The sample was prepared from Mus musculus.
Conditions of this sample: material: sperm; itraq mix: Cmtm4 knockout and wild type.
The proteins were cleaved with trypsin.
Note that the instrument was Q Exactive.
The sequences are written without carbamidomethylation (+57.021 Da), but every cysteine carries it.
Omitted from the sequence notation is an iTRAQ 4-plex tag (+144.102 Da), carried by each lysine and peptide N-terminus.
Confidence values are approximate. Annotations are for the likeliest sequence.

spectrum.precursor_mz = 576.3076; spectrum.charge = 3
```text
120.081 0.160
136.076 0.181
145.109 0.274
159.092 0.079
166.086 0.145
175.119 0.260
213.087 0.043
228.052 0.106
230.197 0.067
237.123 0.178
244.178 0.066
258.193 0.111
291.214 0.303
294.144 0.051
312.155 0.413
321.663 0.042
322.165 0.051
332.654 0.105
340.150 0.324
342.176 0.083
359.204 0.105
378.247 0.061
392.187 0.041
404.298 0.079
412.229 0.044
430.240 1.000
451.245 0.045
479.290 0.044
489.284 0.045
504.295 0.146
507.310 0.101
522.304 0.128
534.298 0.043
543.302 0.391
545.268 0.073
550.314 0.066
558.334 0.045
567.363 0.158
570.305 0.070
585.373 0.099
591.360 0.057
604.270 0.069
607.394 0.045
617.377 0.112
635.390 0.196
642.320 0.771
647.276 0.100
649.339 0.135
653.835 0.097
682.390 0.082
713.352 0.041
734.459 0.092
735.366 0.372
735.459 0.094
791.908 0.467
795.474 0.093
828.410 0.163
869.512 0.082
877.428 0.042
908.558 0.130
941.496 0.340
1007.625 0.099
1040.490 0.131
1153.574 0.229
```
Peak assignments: 136.08 [imm(Y)]; 145.11 [cleaved tag]; 175.12 [y1+]; 213.09 [internal PD]; 230.20 [a1+]; 258.19 [b1+]; 321.66 [y6++]; 342.18 [y3-NH3+]; 359.20 [y3+]; 412.23 [y4-H2O+]; 430.24 [y4+]; 504.30 [b3-H2O+]; 522.30 [b3+]; 545.27 [y5+]; 570.31 [precursor-H2O+++]; 607.39 [a4+]; 617.38 [b4-H2O+]; 635.39 [b4+]; 642.32 [y6+]; 653.84 [y12++]; 734.46 [b5+]; 735.37 [y13++]
Possible identities:
  LYTLVLTDPDAPSR, carrying a sodium ion in place of a proton (+21.982 Da) at an undetermined site [very likely, 90%]
Species: Mus musculus